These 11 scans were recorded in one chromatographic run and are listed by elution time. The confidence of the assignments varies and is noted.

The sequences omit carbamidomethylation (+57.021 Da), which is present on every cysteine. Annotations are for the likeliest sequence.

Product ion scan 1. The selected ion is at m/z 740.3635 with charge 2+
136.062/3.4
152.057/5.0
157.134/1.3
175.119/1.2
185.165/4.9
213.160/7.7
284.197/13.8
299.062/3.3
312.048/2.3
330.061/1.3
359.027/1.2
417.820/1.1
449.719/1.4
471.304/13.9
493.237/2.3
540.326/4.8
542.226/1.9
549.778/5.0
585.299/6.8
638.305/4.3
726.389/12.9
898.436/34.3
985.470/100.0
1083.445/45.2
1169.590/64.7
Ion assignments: 175.119 y1 +R, 471.304 y4 +PAK, 638.305 y5 +S(ph), 1083.445 y10, 542.226 y10++, 213.160 b2 +VI, 284.197 b3 +A, 540.326 y5-H3PO4, 726.389 y7-H3PO4, 898.436 y9-H3PO4, 449.719 y9-H3PO4++, 985.470 y10-H3PO4, 493.237 y10-H3PO4++, 549.778 y11-H3PO4++, 1169.590 y12-H3PO4, 585.299 y12-H3PO4++, 185.165 a2
Call: VIAISGDADS(ph)PAKR
How sure: 0.99
Matched intensity: 95%; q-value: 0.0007; Taxon: Mus musculus; Neutral mass: 1478.712 Da; Order not fixed by the main ion series: V1-I2, S5-D9, P11-K13

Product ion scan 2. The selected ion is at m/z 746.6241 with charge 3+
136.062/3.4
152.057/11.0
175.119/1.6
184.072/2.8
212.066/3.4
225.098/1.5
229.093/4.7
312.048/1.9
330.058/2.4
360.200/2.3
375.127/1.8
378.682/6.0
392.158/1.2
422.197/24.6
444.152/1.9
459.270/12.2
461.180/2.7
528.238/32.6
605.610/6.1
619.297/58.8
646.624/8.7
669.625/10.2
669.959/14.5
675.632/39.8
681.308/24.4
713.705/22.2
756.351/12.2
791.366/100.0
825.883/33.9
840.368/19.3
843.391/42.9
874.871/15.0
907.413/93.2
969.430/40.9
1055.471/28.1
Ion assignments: 175.119 y1 +R, 360.200 y3 +AN, 459.270 y4 +V, 619.297 y5 +C, 756.351 y6 +H, 378.682 y6++, 843.391 y7 +S, 422.197 y7++, 1055.471 y9 +PD, 528.238 y9++, 840.368 y14++, 229.093 b2 +NN, 392.158 b3 +Y, 791.366 y14-H3PO4++, 874.871 y15-H3PO4++, 212.066 b2-NH3, 375.127 b3-NH3, 461.180 b4-H3PO4, 225.098 internal SH
Call: NNYS(ph)PGRFS(ph)PDSHCVANR
How sure: 0.99
Matched intensity: 54%; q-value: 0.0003; Taxon: Mus musculus; Neutral mass: 2236.850 Da; Order not fixed by the main ion series: P5-S9, P10-D11, A16-N17

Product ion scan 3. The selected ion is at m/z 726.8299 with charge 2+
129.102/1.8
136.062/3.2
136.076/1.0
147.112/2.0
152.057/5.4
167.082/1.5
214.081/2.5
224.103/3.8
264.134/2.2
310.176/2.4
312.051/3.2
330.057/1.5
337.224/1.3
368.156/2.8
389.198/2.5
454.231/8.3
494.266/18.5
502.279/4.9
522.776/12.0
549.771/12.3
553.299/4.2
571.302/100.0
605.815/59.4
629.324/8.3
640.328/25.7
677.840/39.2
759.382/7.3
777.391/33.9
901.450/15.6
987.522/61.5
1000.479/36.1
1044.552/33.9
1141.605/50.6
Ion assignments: 147.112 y1 +K, 310.176 y2 +Y, 454.231 y4 +SG, 553.299 y5 +V, 640.328 y6 +S, 777.391 y7 +H, 389.198 y7++, 987.522 y9 +PL, 494.266 y9++, 1044.552 y10 +G, 522.776 y10++, 1141.605 y11 +P, 571.302 y11++, 129.102 y1-H2O, 759.382 y7-H2O, 605.815 y12-H3PO4++, 214.081 b3-H3PO4, 368.156 b5-H3PO4, 901.450 b10-H3PO4, 677.840 prec-H3PO4++, 502.279 internal PGPLH, 136.076 imm. Y
Call: SGS(ph)PGPLHSVSGYK
How sure: 0.95
Matched intensity: 86%; Taxon: Mus musculus; Neutral mass: 1451.645 Da; Order not fixed by the main ion series: S1-S3, P6-L7, S11-G12

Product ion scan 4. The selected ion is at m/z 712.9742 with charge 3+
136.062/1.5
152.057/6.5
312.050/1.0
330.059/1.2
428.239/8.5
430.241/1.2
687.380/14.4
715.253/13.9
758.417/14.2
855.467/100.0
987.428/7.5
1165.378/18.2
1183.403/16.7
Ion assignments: 430.241 y4, 687.380 y7 +ASV, 758.417 y8 +A, 855.467 y9 +P, 428.239 y9++, 715.253 b7-H3PO4, 1165.378 b11-H2O
Call: (pyro)-QGS(ph)RPGS(ph)PGSEVPAASVTGPR
How sure: 0.85
Matched intensity: 83%; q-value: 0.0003; Taxon: Mus musculus; Neutral mass: 2135.901 Da; Order not fixed by the main ion series: Q1-V12, A15-V17, T18-R21

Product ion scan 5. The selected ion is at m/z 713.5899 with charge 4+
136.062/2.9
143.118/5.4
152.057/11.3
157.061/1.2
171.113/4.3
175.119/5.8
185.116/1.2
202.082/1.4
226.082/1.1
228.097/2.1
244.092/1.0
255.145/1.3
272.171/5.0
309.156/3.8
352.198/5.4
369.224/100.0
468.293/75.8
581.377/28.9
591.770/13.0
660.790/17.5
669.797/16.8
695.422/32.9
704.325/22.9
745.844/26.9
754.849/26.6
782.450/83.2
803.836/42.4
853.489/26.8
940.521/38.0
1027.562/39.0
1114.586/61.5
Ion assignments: 175.119 y1 +R, 272.171 y2 +P, 369.224 y3 +P, 185.116 y3++, 468.293 y4 +V, 581.377 y5 +I, 695.422 y6 +N, 782.450 y7 +S, 853.489 y8 +A, 940.521 y9 +S, 1027.562 y10 +S, 1114.586 y11 +S, 171.113 b2 +AV, 255.145 y2-NH3, 352.198 y3-NH3, 803.836 b16-H2O++, 143.118 a2, 202.082 internal SN
Call: AVSS(ph)PPTS(ph)PRPGSAATISSSASNIVPPR
How sure: 0.35
Close rivals: AVS(ph)S(ph)PPTSPRPGSAATISSSASNIVPPR (prob. 0.10); AVSS(ph)PPTSPRPGS(ph)AATISSSASNIVPPR (prob. 0.10); AVS(ph)SPPTS(ph)PRPGSAATISSSASNIVPPR (prob. 0.10)
Neutral mass: 2850.330 Da

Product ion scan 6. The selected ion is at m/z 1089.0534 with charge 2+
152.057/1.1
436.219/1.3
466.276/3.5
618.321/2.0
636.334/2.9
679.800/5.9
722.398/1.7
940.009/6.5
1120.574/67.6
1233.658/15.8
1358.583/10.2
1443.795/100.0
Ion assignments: 466.276 y4, 1120.574 y11, 1233.658 y12 +L, 1443.795 y14 +PI, 722.398 y14++, 940.009 y19-H3PO4++, 636.334 b7-H3PO4
Call: LSPS(ph)PTAPILPSGPSTQPPPR
How sure: 0.75
Close rivals: LS(ph)PSPTAPILPSGPSTQPPPR (prob. 0.10); LSPSPT(ph)APILPSGPSTQPPPR (prob. 0.10)
Neutral mass: 2176.092 Da

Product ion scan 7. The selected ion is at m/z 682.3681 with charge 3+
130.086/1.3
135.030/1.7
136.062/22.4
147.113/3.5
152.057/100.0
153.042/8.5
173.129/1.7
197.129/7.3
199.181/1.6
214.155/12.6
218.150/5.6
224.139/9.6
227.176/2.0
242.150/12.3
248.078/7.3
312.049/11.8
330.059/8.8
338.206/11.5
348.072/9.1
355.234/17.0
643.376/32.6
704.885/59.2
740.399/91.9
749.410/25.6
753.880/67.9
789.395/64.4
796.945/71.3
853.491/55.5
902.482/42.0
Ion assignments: 147.113 y1 +K, 218.150 y2 +A, 643.376 y6, 753.880 y14++, 789.395 y15++ +A, 902.482 y17++ +LL, 242.150 b2 +QL, 355.234 b3 +L, 130.086 y1-NH3, 704.885 y14-H3PO4++, 740.399 y15-H3PO4++, 796.945 y16-H3PO4++, 853.491 y17-H3PO4++, 224.139 b2-H2O, 338.206 b3-NH3, 214.155 a2, 199.181 internal LL-CO, 227.176 internal LL
Call: QLLLAGLQNAGRS(ph)PTNLAK
How sure: 0.90
Matched intensity: 73%; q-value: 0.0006; Neutral mass: 2044.082 Da; Order not fixed by the main ion series: Q1-L2, G6-S13, P14-L17

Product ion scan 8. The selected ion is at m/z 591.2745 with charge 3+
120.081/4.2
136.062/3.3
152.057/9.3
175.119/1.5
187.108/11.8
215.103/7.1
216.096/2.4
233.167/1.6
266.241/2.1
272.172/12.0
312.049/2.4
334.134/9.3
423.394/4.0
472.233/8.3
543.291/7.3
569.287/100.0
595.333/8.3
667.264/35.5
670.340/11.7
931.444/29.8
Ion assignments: 175.119 y1 +R, 272.172 y2 +P, 667.264 y5 +PMS(ph), 334.134 y5++, 215.103 b2 +DV, 472.233 y4-H3PO4, 569.287 y5-H3PO4, 670.340 y6-H3PO4, 931.444 y9-H3PO4, 187.108 a2, 216.096 internal TN, 120.081 imm. F
Call: DVTNLTVGGFTPMS(ph)PR
How sure: 0.90
Matched intensity: 86%; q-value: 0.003; Taxon: Mus musculus; Neutral mass: 1770.802 Da; Order not fixed by the main ion series: D1-V2, T3-T11, P12-S14

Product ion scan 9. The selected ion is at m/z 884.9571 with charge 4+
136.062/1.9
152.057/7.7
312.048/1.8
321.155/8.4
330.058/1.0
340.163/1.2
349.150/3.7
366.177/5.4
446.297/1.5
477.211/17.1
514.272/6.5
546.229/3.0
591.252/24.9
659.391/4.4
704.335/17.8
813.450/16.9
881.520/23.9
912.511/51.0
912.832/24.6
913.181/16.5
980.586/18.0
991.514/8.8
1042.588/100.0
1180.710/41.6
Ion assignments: 446.297 y4, 881.520 y8, 980.586 y9 +V, 1180.710 y11 +SL, 659.391 y12++ +H, 1042.588 y19++, 912.511 y26+++, 349.150 b4-H3PO4, 477.211 b5-H3PO4, 591.252 b6-H3PO4, 704.335 b7-H3PO4, 340.163 internal PQN
Call: (pyro)-QAS(ph)PQNLGSSGLLHPQMSPLLHSLVGQHILSVK
How sure: 0.90
Matched intensity: 75%; Taxon: Mus musculus; Neutral mass: 3535.799 Da; Order not fixed by the main ion series: Q1-L7, G8-H14, P15-L21, S23-L24, G26-I29, L30-K33

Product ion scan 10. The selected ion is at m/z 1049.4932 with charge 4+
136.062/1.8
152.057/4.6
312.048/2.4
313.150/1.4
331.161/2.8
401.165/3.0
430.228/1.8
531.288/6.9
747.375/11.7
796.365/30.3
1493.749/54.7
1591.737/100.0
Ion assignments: 531.288 y5, 1591.737 y14, 796.365 y14++, 331.161 b3 +TTQ, 430.228 b4 +V, 1493.749 y14-H3PO4, 747.375 y14-H3PO4++, 313.150 b3-H2O, 401.165 internal PSTD
Call: TTQVSTSPAHGVTVMSPSTDIFDMIPFSPISHQS(ph)PTSAR
How sure: 0.30
Close rivals: TTQVSTSPAHGVTVMSPSTDIFDMIPFS(ph)PISHQSPTSAR (prob. 0.25); TTQVSTSPAHGVTVMSPSTDIFDMIPFSPIS(ph)HQSPTSAR (prob. 0.05)
Neutral mass: 4193.944 Da

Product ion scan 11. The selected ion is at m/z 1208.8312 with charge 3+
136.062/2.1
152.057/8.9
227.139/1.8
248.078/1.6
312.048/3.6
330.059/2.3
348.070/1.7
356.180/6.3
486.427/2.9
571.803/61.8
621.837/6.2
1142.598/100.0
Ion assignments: 1142.598 y10, 571.803 y10++, 227.139 b2 +(ac)-AL, 356.180 b3 +E
Call: (ac)-ALEAGDMEEGQLS(ph)DSDS(ph)DMTVVPSDRPLQMAK
How sure: 0.15
Close rivals: (ac)-ALEAGDMEEGQLS(ph)DS(ph)DSDMTVVPSDRPLQMAK (prob. 0.10); (ac)-ALEAGDMEEGQLSDS(ph)DS(ph)DMTVVPSDRPLQMAK (prob. 0.10); (ac)-ALEAGDMEEGQLSDSDS(ph)DMT(ph)VVPSDRPLQMAK (prob. 0.05)
Neutral mass: 3623.472 Da

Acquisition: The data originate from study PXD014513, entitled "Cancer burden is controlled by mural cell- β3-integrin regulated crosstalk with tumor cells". Sampled organism(s): Mus musculus. Digestion: trypsin. Note that the instrument was Q Exactive Plus.